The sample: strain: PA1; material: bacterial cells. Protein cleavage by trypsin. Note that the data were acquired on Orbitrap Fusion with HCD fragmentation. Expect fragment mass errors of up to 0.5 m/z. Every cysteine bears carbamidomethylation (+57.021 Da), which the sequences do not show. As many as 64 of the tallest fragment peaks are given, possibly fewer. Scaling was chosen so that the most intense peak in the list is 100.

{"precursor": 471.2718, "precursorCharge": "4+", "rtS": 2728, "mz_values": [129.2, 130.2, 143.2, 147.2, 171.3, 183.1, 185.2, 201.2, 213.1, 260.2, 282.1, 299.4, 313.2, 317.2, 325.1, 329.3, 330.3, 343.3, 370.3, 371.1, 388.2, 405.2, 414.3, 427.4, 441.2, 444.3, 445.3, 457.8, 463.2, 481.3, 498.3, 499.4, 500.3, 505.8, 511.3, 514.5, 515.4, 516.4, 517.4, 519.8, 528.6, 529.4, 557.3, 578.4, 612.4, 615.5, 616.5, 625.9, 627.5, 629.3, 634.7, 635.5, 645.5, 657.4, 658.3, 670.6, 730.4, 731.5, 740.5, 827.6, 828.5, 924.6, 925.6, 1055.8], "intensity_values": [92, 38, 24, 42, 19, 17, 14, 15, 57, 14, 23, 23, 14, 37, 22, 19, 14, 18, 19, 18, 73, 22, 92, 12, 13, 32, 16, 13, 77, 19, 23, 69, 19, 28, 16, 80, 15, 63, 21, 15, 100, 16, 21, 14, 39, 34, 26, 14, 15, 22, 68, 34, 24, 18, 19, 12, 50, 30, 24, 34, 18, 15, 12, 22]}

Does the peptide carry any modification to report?
No modifications to list.

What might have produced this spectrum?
{"KAVAELKSDIPDVQAGIK": 0.99}

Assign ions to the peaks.
y1 = 147.2, y2 = 260.2, y3 = 317.2, y4 = 388.2, y5 = 516.4, y6 = 615.5, y7 = 730.4, b4 = 370.3, b5 = 499.4, b6 = 612.4, b7 = 740.5, b12++ = 634.7, y1-H2O = 129.2, b5-H2O = 481.3, b3 or y3-H2O = 299.4, y8++ or b8++ = 414.3, b10++ or y10++ = 528.6, b8 or y8 = 827.6, b10 or y10 = 1055.8, b5 iso1 = 500.3, y5 iso1 = 517.4, y7 iso1 = 731.5

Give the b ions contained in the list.
b4, b5, b6, b7 and b12.

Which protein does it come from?
Chaperonin GroEL (groEL, A0A1S1NYT7), residues 424 to 441 (other genes whose proteins hold it: 1).

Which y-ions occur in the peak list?
y1, y2, y3, y4, y5, y6 and y7.